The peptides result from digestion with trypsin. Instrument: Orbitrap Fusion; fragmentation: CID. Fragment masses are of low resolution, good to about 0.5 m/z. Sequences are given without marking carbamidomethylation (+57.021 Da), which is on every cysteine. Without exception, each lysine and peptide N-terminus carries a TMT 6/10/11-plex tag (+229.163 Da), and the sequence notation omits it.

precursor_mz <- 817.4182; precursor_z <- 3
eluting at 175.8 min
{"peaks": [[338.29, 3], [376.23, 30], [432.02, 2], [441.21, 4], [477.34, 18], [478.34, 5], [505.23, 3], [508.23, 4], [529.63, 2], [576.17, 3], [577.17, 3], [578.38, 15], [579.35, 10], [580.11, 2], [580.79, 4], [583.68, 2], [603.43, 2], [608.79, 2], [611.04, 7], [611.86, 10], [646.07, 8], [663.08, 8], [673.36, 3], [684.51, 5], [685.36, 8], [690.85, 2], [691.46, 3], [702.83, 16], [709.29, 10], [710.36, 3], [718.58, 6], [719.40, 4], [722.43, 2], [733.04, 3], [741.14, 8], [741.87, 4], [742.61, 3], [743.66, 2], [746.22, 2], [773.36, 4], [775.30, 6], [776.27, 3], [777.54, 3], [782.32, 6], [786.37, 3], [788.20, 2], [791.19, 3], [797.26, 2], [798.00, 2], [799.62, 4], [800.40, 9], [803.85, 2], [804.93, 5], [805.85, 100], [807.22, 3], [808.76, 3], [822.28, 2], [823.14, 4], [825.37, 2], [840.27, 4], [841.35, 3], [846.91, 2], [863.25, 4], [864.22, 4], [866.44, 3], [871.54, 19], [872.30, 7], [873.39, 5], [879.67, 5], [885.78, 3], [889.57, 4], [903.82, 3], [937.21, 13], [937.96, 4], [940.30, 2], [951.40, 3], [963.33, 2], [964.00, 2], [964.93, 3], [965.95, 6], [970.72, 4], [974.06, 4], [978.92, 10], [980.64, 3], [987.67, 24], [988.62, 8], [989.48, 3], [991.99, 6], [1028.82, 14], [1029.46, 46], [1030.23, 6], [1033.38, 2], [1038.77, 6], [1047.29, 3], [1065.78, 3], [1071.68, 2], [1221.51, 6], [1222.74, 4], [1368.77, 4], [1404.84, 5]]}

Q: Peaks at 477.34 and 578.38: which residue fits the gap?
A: Gap of 101.04 observed, consistent with residue mass 101.05 for threonine (T).

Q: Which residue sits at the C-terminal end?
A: Lysine [K].

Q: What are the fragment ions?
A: y1 376.23; y2 477.34; y3 578.38; y4 709.29; b7 889.57; b10 1221.51; b11 1368.77; b13(2+) 805.85; b16(2+) 987.67; b17-H2O(2+) 1029.46; b14(2+) or b7-H2O 871.54; b15(2+) or y14-H2O(2+) 937.21; b16-H2O(2+) or b16-NH3(2+) 978.92; y2 isotope 478.34; y4 isotope 710.36

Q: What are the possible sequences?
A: DGTGTIDFNAFLEMMTTK
Assignment confidence: 0.99

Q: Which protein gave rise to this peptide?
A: Cell division control protein 31 (PAPYR_242, A0ABQ8UY08), residues 271 to 288.

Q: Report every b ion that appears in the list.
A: b7, b10, b11, b13 and b16.